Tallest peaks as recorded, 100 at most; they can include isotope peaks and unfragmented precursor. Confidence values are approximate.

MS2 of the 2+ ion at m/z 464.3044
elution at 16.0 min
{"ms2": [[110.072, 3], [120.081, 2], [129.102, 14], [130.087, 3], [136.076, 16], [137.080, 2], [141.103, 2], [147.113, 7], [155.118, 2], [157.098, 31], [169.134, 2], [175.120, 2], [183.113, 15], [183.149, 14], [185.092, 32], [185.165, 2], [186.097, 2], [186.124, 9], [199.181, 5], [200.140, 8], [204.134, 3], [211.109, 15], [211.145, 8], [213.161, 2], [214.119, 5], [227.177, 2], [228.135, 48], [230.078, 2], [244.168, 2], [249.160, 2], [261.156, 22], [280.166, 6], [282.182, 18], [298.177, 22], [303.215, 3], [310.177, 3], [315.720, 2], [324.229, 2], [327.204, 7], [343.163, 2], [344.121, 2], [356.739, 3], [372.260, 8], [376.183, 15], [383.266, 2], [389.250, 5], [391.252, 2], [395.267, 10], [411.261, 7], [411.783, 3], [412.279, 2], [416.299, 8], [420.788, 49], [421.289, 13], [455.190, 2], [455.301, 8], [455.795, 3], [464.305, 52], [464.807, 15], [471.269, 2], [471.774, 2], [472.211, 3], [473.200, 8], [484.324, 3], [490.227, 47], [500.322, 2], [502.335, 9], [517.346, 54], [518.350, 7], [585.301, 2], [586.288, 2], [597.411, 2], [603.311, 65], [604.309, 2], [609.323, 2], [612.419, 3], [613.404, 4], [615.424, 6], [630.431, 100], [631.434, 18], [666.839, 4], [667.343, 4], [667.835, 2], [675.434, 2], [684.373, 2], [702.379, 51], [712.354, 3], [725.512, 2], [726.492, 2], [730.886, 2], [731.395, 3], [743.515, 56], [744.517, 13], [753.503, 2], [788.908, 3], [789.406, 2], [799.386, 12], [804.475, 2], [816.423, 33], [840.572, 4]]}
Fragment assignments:
ion	m/z
y1 +K	147.113
y2 +R	303.215
y3 +L	416.299
y4 +T	517.346
y5 +L	630.431
y5++	315.720
y6 +I	743.515
y6++	372.260
y7 +P	840.572
y7++	420.788
b2 +SP	185.092
b3 +I	298.177
b4 +L	411.261
b7++ +TLR	391.252
y1-H2O	129.102
y1-NH3	130.087
y4-NH3	500.322
y5-H2O	612.419
y5-NH3	613.404
y6-H2O	725.512
y6-NH3	726.492
y7-H2O++	411.783
y7-NH3++	412.279
b3-H2O	280.166
a2	157.098
a4	383.266
precursor-H2O++	455.301
precursor-NH3++	455.795
precursor++	464.305
PI-CO internal	183.149
IL-CO internal	199.181
PI internal	211.145
IL internal	227.177
PIL internal	324.229
LTLR internal	484.324
b2 isotope	186.097
y7++ isotope	421.289
precursor++ isotope	464.807
y4 isotope	518.350
y5 isotope	631.434
y6 isotope	744.517
Candidate sequences:
- SPILTLRK (prob. 99%)
Modifications: none
Calculated mass: 926.5913 Da
Precursor error: +3.2 ppm
Matched intensity: 54%
Precursor neutral mass: 926.594 Da
Probably co-isolated: LNVLNDGGK (2+, m/z 465.26): y2 204.134, b2 228.135, y3 261.156, b3 327.204, y4 376.183, y5 490.227, y6 603.311, y7 702.379, y8 816.423

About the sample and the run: The study covers Nitratidesulfovibrio vulgaris str. Hildenborough and Methanococcus maripaludis S2. Sample details: treatment: monoculture; material: whole cells; medium: CCMA medium, anaerobic, 37 °C; time: stationary phase. The digestion used trypsin. Measured on Orbitrap Exploris 480 (HCD).